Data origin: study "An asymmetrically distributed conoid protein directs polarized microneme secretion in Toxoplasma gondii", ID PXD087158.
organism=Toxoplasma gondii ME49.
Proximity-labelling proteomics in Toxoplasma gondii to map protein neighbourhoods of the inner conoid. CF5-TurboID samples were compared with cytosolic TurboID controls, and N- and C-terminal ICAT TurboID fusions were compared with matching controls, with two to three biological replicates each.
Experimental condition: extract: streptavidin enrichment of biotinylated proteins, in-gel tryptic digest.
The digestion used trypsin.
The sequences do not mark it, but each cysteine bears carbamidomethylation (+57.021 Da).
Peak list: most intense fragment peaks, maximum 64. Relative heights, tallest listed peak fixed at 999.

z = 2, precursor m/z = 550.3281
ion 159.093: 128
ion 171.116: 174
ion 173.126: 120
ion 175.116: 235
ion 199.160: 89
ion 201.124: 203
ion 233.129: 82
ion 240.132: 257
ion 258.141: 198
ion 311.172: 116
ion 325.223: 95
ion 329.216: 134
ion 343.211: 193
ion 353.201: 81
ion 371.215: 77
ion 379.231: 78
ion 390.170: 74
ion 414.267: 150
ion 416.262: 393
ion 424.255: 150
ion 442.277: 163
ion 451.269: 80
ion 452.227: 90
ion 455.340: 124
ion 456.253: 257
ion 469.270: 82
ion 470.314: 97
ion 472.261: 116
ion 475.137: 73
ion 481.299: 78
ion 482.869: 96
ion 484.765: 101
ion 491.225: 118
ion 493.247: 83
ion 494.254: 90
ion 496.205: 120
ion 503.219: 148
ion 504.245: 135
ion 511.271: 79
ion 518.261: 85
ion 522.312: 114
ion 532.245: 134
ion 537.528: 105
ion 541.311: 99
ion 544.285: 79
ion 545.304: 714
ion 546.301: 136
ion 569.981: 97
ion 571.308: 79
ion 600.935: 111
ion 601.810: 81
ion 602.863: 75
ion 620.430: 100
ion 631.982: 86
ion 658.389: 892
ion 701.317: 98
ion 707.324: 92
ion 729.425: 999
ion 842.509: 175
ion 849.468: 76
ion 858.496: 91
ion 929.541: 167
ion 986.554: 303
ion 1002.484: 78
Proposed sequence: LGSLAIEGALR [99%]
Error: +1.8 ppm; Matched intensity: 46%; Bond coverage: 8 of 10
Labelled peaks: 175.12 y1+, 416.26 y4+, 545.30 y5+, 658.39 y6+, 729.43 y7+, 842.51 y8+, 929.54 y9+, 986.55 y10+, 258.14 b3+, 240.13 b3-H2O+, 424.26 b5-H2O+, 201.12 int(SL)